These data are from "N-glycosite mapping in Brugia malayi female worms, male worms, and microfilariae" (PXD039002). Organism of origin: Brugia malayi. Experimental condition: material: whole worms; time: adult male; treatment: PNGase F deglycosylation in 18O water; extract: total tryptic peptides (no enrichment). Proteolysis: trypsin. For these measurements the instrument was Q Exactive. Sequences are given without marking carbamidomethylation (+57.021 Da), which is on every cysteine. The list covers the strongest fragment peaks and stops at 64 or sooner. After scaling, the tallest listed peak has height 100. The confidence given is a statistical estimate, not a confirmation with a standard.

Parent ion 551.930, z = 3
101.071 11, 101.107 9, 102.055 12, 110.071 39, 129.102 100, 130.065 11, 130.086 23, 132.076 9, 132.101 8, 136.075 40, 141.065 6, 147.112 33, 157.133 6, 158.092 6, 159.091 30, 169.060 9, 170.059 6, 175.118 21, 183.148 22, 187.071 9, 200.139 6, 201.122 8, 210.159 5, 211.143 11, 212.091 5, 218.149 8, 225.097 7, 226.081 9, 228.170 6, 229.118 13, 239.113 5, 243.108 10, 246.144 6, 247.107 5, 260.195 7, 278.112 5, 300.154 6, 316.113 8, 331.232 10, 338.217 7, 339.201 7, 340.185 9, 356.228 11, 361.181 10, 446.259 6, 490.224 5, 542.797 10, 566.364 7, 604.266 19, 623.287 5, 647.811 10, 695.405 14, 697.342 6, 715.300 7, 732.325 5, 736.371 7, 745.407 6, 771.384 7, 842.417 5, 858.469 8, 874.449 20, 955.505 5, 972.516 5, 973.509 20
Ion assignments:
| m/z | ion |
|---|---|
| 175.118 | y1 |
| 361.181 | y3 |
| 490.224 | y4 |
| 604.266 | y5 |
| 732.325 | y6 |
| 623.287 | b6 |
| 736.371 | b7 |
| 715.300 | y6-NH3 |
| 169.060 | b2-NH3 |
| 158.092 | a2 |
| 316.113 | internal-EAD |
| 101.071 | immonium Q |
| 102.055 | immonium E |
| 110.071 | immonium H |
| 159.091 | immonium W |
Sequence: ANQTHALWQNEADR, firm, 99%
Modifications: none
Elemental formula: C69H104N24O24
Theoretical neutral mass: 1652.7655 Da
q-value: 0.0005
Protein match: BMA-PQN-22 (Bma-pqn-22, A0A4E9ETY6)
Location: 487-500
Species: Brugia malayi
Neutral mass: 1652.768 Da
Further peaks fit a co-eluting peptide: KVEGEIDALK, charge 2, m/z 551.31; its peaks: y1 147.112, b2 228.170, y2 260.195, y3 331.232, y4 446.259, y7 745.407, b7 771.384, b8 842.417, y8 874.449, b9 955.505